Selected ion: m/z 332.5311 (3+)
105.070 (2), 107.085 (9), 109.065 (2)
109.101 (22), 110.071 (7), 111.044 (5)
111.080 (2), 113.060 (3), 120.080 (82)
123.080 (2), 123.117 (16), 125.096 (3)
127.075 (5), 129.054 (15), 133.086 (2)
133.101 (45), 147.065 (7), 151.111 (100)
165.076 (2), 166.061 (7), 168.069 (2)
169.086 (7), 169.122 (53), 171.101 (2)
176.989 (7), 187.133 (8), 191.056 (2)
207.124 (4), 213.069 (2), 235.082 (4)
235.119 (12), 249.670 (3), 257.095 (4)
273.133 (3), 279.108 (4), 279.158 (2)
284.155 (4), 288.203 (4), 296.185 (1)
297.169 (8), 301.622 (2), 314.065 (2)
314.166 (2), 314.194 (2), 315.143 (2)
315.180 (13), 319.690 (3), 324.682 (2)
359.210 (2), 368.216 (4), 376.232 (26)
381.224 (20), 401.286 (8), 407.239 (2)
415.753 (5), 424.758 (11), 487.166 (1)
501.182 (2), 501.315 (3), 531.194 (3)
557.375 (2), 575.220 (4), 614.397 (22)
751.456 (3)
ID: FPHGGVLRL (prob. 99%)
PTMs: none
Elemental formula: C47H74N14O10
Calculated monoisotopic mass: 994.5712 Da
Mass error: +0.2 ppm
Share of listed intensity explained: 27%
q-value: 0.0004
From protein: Cullin-9 (CUL9, Q8IWT3)
Position in protein: 1826-1834
Order taken from the database: G5-V6, R8-L9
Explained peaks:
imm. H	110.071
imm. F	120.080
y2	288.203
y7²⁺	376.232
y3	401.286
y8²⁺	424.758
y5	557.375
y6	614.397
y7	751.456

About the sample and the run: Sample species: Homo sapiens. Conditions of this sample: strain: LP-1; material: cell line MHC class I immunopeptides; extract: 50% acetonitrile C18 elution. Keep in mind that nobody digested this sample with a protease before measuring it. Tandem mass spectra were obtained on Q Exactive by means of HCD fragmentation.